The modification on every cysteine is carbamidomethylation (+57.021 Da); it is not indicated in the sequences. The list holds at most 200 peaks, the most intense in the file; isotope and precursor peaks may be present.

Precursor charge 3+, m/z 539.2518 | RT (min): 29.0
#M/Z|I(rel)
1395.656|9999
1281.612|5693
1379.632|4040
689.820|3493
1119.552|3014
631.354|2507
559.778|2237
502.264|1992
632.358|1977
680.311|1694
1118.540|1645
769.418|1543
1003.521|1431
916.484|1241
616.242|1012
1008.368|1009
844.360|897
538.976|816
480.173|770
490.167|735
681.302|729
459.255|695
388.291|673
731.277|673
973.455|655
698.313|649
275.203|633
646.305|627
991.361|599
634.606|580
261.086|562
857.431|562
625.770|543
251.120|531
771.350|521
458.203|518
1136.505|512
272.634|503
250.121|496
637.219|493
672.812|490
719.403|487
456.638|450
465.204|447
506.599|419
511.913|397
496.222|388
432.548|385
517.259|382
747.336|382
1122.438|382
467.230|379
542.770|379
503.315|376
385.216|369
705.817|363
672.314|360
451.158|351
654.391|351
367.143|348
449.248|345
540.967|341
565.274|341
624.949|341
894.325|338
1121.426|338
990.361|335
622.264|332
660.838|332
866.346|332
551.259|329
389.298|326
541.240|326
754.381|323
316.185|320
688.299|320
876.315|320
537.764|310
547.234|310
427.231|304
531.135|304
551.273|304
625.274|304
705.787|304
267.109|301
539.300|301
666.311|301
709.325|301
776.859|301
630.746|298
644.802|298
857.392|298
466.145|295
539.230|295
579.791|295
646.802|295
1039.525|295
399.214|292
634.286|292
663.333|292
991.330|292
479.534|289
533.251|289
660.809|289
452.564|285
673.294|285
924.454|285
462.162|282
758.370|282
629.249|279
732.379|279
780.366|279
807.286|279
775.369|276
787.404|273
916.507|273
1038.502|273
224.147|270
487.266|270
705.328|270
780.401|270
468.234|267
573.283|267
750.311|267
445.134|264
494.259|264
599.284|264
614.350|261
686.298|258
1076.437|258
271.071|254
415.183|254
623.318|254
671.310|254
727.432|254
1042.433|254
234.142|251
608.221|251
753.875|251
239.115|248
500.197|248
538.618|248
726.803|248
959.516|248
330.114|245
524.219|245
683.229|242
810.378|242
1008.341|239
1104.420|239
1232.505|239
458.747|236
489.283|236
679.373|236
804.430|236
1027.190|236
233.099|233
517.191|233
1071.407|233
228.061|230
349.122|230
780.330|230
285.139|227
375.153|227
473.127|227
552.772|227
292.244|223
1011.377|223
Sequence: GYNYDSFHEDLKK [99%]
Calculated mass: 1614.7314 Da
Error: +1.3 ppm
Intensity explained: 36%
Precursor neutral mass: 1614.734 Da
Ion assignments: 239.115 int. HE-CO; 267.109 int. HE; 275.203 y2; 385.216 y6^2+; 388.291 y3; 389.298 y3 isotope; 458.747 y7^2+; 480.173 int. NYDS; 502.264 y8^2+; 503.315 y4; 533.251 prec-H2O^3+; 551.259 y9-NH3^2+; 559.778 y9^2+; 614.350 y5-H2O; 683.229 b6-NH3; 689.820 y11-NH3^2+; 726.803 b12-NH3^2+; 769.418 y6; 771.350 y12-NH3^2+; 916.484 y7; 1003.521 y8; 1118.540 y9; 1281.612 y10; 1395.656 y11

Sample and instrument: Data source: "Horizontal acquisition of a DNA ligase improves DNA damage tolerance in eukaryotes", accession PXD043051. The sample was obtained from Adineta vaga. Experimental condition: material: whole animal soluble protein extract. Protein cleavage by trypsin. Instrument: timsTOF Pro.